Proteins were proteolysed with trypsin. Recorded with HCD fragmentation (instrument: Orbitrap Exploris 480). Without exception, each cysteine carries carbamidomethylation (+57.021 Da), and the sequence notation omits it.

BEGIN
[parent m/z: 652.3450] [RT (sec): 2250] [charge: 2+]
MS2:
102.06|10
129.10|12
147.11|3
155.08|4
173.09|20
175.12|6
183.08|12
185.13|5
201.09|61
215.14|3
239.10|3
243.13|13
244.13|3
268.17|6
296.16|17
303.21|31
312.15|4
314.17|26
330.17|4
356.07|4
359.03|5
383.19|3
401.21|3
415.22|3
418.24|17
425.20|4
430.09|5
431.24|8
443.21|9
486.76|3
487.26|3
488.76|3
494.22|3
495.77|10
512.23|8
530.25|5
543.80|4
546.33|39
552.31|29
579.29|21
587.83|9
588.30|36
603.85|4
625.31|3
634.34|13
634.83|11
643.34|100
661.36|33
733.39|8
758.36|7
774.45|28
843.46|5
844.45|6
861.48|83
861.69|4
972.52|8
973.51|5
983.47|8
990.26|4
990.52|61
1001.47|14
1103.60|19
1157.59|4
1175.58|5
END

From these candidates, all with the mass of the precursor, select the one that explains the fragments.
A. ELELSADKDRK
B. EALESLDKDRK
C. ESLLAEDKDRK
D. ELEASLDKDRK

Choose B, EALESLDKDRK. Matched b and y ions stand at 12 for A, 20 for B, 12 for C and 17 for D.

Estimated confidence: 99%
Annotation:
147.11,y1+
303.21,y2+
418.24,y3+
546.33,y4+
661.36,y5+
774.45,y6+
861.48,y7+
431.24,y7++
990.52,y8+
495.77,y8++
1103.60,y9+
552.31,y9++
587.83,y10++
201.09,b2+
314.17,b3+
443.21,b4+
530.25,b5+
758.36,b7+
1001.47,b9+
579.29,b10++
129.10,y1-H2O+
843.46,y7-H2O+
844.45,y7-NH3+
972.52,y8-H2O+
486.76,y8-H2O++
183.08,b2-H2O+
296.16,b3-H2O+
425.20,b4-H2O+
512.23,b5-H2O+
625.31,b6-H2O+
983.47,b9-H2O+
102.06,a1+
173.09,a2+
415.22,a4+
185.13,int. AL
215.14,int. LE-CO
243.13,int. LE
312.15,int. LES-H2O
330.17,int. LES
487.26,y8-H2O++ isotope